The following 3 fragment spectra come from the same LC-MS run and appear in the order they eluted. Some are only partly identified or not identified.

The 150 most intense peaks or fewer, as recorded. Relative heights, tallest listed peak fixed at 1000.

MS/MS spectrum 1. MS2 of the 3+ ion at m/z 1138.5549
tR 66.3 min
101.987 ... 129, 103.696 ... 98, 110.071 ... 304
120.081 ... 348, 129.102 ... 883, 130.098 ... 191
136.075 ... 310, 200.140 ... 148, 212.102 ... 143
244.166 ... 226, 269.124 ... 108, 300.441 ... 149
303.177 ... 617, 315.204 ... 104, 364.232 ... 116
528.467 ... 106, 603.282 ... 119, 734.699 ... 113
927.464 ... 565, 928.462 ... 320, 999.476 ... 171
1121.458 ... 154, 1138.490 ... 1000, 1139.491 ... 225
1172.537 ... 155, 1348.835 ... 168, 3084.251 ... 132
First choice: not identified

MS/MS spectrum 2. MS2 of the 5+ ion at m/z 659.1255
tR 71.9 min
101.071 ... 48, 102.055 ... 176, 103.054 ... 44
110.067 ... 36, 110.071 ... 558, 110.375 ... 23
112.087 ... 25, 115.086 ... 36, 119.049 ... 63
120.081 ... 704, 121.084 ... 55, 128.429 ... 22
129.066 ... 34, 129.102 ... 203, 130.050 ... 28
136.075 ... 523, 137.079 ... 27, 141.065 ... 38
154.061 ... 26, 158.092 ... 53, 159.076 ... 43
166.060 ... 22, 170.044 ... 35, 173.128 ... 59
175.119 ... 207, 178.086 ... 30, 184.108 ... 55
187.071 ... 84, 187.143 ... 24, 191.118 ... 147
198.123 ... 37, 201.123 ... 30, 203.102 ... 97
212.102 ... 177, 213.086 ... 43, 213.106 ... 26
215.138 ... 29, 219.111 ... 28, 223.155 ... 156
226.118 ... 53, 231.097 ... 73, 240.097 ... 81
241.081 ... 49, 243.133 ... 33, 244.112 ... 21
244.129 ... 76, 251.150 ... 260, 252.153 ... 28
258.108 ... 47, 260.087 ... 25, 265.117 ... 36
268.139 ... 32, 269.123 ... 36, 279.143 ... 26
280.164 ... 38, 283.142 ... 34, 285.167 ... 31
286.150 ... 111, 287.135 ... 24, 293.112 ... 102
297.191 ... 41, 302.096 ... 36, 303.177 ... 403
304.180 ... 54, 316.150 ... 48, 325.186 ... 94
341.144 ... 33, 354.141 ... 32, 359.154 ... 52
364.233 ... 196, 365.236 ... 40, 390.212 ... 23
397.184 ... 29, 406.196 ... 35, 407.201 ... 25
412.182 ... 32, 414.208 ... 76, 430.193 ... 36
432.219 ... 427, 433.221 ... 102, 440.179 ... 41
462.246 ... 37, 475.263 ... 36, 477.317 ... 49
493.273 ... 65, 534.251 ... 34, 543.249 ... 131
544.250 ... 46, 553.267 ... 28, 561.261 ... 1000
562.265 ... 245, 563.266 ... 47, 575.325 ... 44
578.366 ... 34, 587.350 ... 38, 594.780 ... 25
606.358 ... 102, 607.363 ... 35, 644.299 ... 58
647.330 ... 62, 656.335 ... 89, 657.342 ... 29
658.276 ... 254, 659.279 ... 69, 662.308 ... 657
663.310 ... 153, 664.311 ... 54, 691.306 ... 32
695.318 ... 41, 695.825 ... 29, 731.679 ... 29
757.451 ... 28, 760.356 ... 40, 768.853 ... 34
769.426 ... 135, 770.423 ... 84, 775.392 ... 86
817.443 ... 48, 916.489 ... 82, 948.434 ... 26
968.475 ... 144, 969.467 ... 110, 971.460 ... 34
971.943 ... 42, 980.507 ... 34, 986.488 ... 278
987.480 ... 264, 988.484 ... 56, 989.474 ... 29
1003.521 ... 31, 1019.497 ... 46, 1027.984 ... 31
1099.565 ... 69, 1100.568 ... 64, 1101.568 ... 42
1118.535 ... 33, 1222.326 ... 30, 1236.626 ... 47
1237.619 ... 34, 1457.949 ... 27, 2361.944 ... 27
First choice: ADN(+0.98)KFNKEQQNAFYEILHLPNLTEEQR via the M+1 peak
Reliability: fairly high
Labelled peaks:
y(1)+ 175.119
y(2)+ 303.177
y(3)+ 432.219
y(4)+ 561.261
y(5)+ 662.308
y(6)+ 775.392
y(8)+ 986.488
y(9)+ 1099.565
y(10)+ 1236.626
b(2)+ 187.071
b(3)+ 302.096
b(4)+ 430.193
b(6)+ 691.306
b(8)+ 948.434
b(12)++ 695.318
b(13)++ 768.853
b(16)++ 971.460
b(17)++ 1027.984
y(1)-NH3+ 158.092
y(2)-H2O+ 285.167
y(2)-NH3+ 286.150
y(3)-H2O+ 414.208
y(4)-H2O+ 543.249
y(5)-H2O+ 644.299
y(8)-H2O+ 968.475
b(4)-H2O+ 412.182
a(2)+ 159.076
a(6)+ 663.310
int PN-CO 184.108
int LT-CO 187.143
int AF-CO 191.118
int TE-CO 203.102
int PN 212.102
int TE-H2O 213.086
int LT 215.138
int AF 219.111
int LH-CO 223.155
int TE 231.097
int EQ-H2O 240.097
int EI 243.133
int N(+0.98)K 244.129
int LH 251.150
int EQ 258.108
int YE-CO 265.117
int YE 293.112
int LPN 325.186
int DN(+0.98)K 359.154
int ILH 364.233
int KFN 390.212
int YEI 406.196
int FYE 440.179
int HLPN 462.246
int ILHL 477.317
int EILH 493.273
int FYEI 553.267
Imm-Q 101.071
Imm-E 102.055
Imm-H 110.071
Imm-R-NH3 112.087
Imm-F 120.081
Imm-Y 136.075
Imm-F isotope 121.084
Imm-Y isotope 137.079
int PN isotope 213.106
int LH isotope 252.153
y(2)+ isotope 304.180
int ILH isotope 365.236
y(3)+ isotope 433.221
y(4)-H2O+ isotope 544.250
y(4)+ isotope 562.265
y(4)+ 2nd isotope 563.266
a(6)+ isotope 664.311
b(12)++ isotope 695.825
y(9)+ isotope 1100.568
y(9)+ 2nd isotope 1101.568
y(10)+ isotope 1237.619

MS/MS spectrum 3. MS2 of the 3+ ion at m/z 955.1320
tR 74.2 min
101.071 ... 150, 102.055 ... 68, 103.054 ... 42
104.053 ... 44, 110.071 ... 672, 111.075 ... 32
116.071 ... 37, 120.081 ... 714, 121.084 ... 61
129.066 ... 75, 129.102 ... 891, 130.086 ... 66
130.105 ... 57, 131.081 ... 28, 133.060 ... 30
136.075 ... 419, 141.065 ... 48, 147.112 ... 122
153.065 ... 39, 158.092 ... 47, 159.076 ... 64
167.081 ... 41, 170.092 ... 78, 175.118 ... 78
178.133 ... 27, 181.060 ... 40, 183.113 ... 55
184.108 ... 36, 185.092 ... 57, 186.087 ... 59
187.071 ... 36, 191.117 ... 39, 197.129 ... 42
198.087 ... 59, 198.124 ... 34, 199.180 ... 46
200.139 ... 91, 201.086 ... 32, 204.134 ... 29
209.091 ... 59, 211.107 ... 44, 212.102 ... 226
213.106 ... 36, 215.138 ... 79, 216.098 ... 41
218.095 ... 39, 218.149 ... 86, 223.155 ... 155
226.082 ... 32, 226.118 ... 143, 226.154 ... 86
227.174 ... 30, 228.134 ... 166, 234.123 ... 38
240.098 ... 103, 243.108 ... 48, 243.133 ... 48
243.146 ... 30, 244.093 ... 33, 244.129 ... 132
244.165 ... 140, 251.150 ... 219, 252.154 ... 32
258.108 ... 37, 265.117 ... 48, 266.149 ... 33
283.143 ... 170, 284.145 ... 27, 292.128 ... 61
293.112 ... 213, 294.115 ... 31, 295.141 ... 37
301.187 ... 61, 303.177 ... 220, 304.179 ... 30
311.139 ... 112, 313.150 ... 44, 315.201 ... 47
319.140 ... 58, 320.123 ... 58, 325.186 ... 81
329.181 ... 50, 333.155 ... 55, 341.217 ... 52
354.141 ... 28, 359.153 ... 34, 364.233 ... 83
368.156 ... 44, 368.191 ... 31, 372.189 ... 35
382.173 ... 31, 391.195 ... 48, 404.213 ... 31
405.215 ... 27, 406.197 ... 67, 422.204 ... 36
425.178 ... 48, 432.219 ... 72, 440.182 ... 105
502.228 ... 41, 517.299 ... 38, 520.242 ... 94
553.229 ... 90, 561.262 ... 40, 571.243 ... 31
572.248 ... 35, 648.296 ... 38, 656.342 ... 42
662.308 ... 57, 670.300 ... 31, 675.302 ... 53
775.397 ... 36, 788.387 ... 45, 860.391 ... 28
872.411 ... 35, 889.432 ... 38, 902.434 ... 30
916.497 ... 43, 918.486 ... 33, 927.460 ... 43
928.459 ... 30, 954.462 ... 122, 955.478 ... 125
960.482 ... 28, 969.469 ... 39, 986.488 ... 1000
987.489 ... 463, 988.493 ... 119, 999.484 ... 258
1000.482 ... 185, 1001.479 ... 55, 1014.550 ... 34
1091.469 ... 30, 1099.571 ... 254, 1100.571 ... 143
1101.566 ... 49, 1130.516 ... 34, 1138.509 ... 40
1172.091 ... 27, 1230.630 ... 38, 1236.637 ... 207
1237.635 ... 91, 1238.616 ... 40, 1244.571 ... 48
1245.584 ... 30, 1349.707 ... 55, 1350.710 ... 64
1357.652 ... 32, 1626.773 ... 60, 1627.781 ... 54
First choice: FN(+0.98)KEQQNAFYEILHLPNLTEEQR via the M+1 peak
Reliability: low
Also possible: FN(+0.98)KEQQN(+0.98)AFYEILHLPNLTEEQR, very low; FN(+0.98)KEQQ(+0.98)NAFYEILHLPNLTEEQR, very low
Labelled peaks (top candidate):
y(1)+ 175.118
y(2)+ 303.177
y(3)+ 432.219
y(4)+ 561.262
y(5)+ 662.308
y(6)+ 775.397
y(7)+ 889.432
y(8)+ 986.488
y(9)+ 1099.571
y(10)+ 1236.637
y(11)+ 1349.707
y(19)++ 1172.091
b(3)+ 391.195
b(4)+ 520.242
b(5)+ 648.296
b(13)+ 1626.773
y(1)-NH3+ 158.092
y(7)-NH3+ 872.411
y(8)-NH3+ 969.469
b(4)-H2O+ 502.228
b(9)-NH3+ 1091.469
int LPN 325.186
int NLT 329.181
int NAF 333.155
int ILH 364.233
int AFY 382.173
int YEI 406.197
int FYE 440.182
Imm-Q 101.071
Imm-E 102.055
Imm-H 110.071
Imm-F 120.081
Imm-Y 136.075
Imm-H isotope 111.075
Imm-F isotope 121.084
y(2)+ isotope 304.179
y(8)+ isotope 987.489
y(8)+ 2nd isotope 988.493
y(9)+ isotope 1100.571
y(9)+ 2nd isotope 1101.566
y(10)+ isotope 1237.635
y(11)+ isotope 1350.710
b(13)+ isotope 1627.781

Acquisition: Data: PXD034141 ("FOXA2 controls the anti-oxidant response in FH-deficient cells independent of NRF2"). This sample is of Mus musculus origin. Sample conditions: strain: Fh1fl/fl cell line; material: cells; genotype: wild type (Fh1 floxed); time: 48 hours culture; extract: RIME immunoprecipitation, on-bead tryptic digest. Digestion was done with trypsin. Spectra were acquired by HCD fragmentation; the instrument was Q Exactive HF.